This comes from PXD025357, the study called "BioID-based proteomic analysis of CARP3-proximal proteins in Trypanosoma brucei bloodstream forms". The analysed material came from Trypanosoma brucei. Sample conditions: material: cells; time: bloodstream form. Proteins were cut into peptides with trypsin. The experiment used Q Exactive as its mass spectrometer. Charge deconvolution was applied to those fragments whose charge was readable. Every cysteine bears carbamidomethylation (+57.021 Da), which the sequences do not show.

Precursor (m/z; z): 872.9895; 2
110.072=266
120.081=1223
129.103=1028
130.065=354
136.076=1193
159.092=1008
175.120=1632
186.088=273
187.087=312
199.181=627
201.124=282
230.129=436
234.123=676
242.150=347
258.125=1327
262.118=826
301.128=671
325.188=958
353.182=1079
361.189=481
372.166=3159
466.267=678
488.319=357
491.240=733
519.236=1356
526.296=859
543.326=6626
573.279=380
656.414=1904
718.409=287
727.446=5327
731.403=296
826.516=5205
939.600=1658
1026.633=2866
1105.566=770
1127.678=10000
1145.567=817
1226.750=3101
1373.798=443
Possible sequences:
1) AWNFVTSLVAIPLASR (very high)
Mods: none; Elemental formula: C82H129N21O21; Theoretical neutral mass: 1743.9672 Da; Share of listed intensity explained: 83%; Backbone bonds with an ion: 11 of 15; Specificity: one end was not made by the enzyme; Residues whose order the peaks leave open: A1-W2, P12-S15
Fragment ions: imm(F) at 120.081; imm(W) at 159.092; y1 at 175.120; int. VT at 201.124; a2 at 230.129; int. NF-CO at 234.123; b2 at 258.125; int. NF at 262.118; int. WN at 301.128; int. NFV at 361.189; b3 at 372.166; a4 at 491.240; b4 at 519.236; y5-NH3 at 526.296; y5 at 543.326; y6 at 656.414; y7 at 727.446; y8 at 826.516; y9 at 939.600; y10 at 1026.633; y11 at 1127.678; y12 at 1226.750